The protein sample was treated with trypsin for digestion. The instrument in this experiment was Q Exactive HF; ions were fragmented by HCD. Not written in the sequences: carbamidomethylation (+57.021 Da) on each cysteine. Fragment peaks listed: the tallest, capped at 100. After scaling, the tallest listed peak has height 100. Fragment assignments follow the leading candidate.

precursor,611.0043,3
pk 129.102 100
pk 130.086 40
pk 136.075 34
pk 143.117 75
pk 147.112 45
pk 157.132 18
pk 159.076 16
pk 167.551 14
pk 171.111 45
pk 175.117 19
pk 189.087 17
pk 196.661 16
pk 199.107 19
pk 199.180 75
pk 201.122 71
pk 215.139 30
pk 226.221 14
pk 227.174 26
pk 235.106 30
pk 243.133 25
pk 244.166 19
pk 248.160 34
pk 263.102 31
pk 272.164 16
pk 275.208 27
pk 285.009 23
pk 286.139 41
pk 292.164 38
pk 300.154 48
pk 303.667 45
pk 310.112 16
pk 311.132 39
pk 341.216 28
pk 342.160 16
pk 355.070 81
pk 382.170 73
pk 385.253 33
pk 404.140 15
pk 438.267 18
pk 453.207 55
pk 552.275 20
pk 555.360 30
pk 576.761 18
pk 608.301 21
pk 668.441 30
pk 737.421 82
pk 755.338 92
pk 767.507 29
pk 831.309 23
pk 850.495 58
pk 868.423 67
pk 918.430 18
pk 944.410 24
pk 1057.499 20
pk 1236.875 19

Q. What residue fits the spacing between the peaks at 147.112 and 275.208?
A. The interval measures 128.096 and matches lysine (K), residue mass 128.095.

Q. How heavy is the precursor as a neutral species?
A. In daltons, 1829.991, from (m/z − 1.00728) × 3.

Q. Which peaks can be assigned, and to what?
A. 147.112 -> y1, 275.208 -> y2, 438.267 -> y3, 737.421 -> y6, 850.495 -> y7, 608.301 -> b5, 755.338 -> b6, 868.423 -> b7, 129.102 -> y1-H2O, 130.086 -> y1-NH3, 201.122 -> a2, 300.154 -> int IGE, 136.075 -> immonium Y

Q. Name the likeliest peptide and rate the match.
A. DLEHLM(ox)LLIGELYKK
Reliability: very high, 99%